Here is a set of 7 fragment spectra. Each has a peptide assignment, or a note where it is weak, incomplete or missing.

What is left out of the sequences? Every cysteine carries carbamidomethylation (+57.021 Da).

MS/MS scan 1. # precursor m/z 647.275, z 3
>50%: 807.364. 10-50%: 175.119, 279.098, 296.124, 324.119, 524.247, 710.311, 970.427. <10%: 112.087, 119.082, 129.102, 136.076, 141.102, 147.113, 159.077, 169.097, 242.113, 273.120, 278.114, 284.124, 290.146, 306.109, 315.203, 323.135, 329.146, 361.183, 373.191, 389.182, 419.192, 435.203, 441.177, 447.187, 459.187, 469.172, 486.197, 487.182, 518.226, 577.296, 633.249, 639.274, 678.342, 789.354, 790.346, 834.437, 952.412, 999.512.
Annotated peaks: none
Candidate: no reliable match

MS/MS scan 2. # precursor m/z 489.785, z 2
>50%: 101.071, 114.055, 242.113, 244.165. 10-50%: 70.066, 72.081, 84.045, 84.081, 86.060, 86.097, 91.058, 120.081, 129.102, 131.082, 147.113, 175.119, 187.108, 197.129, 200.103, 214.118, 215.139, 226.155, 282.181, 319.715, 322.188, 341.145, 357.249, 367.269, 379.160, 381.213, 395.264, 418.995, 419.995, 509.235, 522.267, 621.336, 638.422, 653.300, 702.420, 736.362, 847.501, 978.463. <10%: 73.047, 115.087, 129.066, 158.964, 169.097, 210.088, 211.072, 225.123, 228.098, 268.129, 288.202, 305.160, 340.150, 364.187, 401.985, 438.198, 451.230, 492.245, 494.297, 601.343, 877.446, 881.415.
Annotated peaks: none
Candidate: none found

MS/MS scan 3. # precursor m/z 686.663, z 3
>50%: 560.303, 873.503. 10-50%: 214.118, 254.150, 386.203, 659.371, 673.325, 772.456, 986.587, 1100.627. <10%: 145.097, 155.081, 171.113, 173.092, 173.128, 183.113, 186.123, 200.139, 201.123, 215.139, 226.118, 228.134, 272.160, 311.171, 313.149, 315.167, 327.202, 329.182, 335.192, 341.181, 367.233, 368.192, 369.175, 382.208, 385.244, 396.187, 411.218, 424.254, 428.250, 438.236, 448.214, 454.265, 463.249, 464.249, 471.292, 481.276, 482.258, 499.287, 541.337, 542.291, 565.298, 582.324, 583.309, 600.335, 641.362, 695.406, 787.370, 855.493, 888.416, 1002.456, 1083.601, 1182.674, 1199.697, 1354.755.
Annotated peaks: none
Candidate: unknown

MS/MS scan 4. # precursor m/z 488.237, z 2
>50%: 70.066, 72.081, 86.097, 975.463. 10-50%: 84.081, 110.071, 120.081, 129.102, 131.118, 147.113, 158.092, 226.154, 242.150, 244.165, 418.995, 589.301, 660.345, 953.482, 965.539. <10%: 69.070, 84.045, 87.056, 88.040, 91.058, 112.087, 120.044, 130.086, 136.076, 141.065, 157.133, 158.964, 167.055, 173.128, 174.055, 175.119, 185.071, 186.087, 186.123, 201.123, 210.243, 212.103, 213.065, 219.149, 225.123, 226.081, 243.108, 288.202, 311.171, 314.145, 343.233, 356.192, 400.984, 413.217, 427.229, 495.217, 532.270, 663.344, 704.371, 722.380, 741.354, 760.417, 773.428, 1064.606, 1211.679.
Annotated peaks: none
Candidate: none found

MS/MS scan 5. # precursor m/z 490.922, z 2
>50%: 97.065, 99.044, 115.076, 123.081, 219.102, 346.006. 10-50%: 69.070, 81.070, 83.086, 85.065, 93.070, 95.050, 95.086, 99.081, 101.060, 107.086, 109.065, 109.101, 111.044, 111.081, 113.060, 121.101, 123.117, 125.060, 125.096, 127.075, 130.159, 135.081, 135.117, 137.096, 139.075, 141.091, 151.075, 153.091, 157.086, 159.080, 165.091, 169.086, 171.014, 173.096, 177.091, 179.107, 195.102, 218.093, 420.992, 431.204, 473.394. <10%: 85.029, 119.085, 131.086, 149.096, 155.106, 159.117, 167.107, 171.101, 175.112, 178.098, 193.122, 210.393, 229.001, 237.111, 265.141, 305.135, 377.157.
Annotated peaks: none
Candidate: no confident match

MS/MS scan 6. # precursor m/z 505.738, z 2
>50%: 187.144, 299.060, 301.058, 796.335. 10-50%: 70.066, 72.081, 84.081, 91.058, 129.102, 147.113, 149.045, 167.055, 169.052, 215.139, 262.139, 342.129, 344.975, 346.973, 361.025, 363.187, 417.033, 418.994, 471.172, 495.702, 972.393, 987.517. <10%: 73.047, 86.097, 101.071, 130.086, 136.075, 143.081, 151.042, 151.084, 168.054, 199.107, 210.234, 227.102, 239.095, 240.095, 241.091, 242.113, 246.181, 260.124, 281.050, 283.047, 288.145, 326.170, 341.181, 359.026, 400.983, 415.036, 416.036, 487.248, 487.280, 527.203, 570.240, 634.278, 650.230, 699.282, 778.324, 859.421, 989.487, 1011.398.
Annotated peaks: none
Candidate: unknown

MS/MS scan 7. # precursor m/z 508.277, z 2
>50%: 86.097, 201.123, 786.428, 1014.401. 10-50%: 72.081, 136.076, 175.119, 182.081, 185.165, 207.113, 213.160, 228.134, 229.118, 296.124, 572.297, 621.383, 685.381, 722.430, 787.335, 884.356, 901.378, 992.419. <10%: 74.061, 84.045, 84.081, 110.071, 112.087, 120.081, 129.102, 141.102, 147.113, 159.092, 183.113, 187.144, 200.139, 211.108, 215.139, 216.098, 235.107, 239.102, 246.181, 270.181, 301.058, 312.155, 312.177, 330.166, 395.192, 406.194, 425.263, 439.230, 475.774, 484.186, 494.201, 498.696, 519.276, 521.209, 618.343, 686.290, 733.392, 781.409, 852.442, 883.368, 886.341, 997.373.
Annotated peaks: none
Candidate: no reliable match

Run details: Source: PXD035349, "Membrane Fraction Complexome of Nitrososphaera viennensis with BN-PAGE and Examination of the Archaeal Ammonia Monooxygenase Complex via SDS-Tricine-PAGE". The sample under study is from Nitrososphaera viennensis EN76. Membrane fractions were isolated by ultracentrifugation, solubilised with DDM and separated by 3-12% BN-PAGE or 15% SDS-Tricine-PAGE. Gel bands were reduced, alkylated and digested with trypsin, chymotrypsin or GluC, then desalted on C18 StageTips. Analysis by nanoLC-MS/MS on a Q Exactive HF-X with HCD. The digesting enzyme was trypsin. Fragments with a clear isotope pattern were recalculated as singly charged ions.